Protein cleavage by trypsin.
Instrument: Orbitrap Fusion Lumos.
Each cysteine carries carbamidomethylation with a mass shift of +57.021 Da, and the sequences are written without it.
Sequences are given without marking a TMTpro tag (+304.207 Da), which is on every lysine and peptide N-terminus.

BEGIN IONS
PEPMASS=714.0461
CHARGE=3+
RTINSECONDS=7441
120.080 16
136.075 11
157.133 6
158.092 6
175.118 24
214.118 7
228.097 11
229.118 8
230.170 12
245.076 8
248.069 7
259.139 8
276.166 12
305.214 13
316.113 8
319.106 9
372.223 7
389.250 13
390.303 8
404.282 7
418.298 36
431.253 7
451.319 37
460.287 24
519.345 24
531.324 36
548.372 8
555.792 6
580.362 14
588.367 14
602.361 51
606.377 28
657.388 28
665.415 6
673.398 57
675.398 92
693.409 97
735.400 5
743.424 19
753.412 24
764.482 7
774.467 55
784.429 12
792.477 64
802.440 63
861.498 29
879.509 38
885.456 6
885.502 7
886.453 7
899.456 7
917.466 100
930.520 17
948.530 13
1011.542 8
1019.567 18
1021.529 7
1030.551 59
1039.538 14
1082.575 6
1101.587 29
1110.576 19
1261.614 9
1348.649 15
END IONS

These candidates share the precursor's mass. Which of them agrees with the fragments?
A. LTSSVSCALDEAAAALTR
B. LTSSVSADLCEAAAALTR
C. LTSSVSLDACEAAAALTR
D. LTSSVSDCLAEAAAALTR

A = LTSSVSCALDEAAAALTR. Matches (b and y ions) = 21 for A, 16 for B, 16 for C and 16 for D.

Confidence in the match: confident, 99%
Matched peaks:
- y1-NH3, 158.092
- y1, 175.118
- AAA internal, 214.118
- LD internal, 229.118
- DE internal, 245.076
- SC internal, 248.069
- y2-NH3, 259.139
- y2, 276.166
- tag ion, 305.214
- DEA internal, 316.113
- SCA internal, 319.106
- y3-NH3, 372.223
- y3, 389.250
- a1, 390.303
- b1, 418.298
- y4, 460.287
- b2, 519.345
- y5, 531.324
- b3-H2O, 588.367
- y6, 602.361
- b3, 606.377
- a4, 665.415
- y7, 673.398
- b4-H2O, 675.398
- b4, 693.409
- a5, 764.482
- b5-H2O, 774.467
- y8-H2O, 784.429
- b5, 792.477
- y8, 802.440
- b6-H2O, 861.498
- b6, 879.509
- y9-H2O, 899.456
- y9, 917.466
- a7, 1011.542
- b7-H2O, 1021.529
- y10, 1030.551
- b7, 1039.538
- a8, 1082.575
- y11, 1101.587
- b8, 1110.576
- y12, 1261.614
- y13, 1348.649